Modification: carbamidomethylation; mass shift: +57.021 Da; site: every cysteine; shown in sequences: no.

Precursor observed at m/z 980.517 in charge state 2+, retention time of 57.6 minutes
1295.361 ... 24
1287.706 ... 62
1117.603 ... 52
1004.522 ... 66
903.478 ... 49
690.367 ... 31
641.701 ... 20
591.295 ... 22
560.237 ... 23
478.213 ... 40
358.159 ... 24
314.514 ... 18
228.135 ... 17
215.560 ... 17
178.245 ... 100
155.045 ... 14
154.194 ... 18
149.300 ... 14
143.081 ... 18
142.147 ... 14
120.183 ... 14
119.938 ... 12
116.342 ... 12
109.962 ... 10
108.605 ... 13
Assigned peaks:
y4: 478.213
y5: 591.295
y6: 690.367
y9: 903.478
y10: 1004.522
y11: 1117.603
y13: 1287.706
b5: 560.237
LED internal: 358.159
Candidate sequences:
  AMLEDIAVLTGGVVISEDK	0.90
PTMs: none | Share of listed intensity explained: 52% | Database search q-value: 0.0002 | Stretches of unproven order: A1-D5, A7-V8, G11-V13, S16-K19

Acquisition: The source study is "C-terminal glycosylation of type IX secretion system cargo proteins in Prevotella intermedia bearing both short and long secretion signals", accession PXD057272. Source organism: Prevotella intermedia ATCC 25611 = DSM 20706. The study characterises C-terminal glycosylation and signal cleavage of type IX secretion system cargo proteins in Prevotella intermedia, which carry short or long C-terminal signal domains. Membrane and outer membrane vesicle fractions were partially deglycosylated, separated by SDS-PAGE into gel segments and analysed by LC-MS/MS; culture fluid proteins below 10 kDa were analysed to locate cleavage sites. Enzymatic digestion was performed using trypsin. MS2 spectra: HCD, acquired on Orbitrap Fusion Lumos.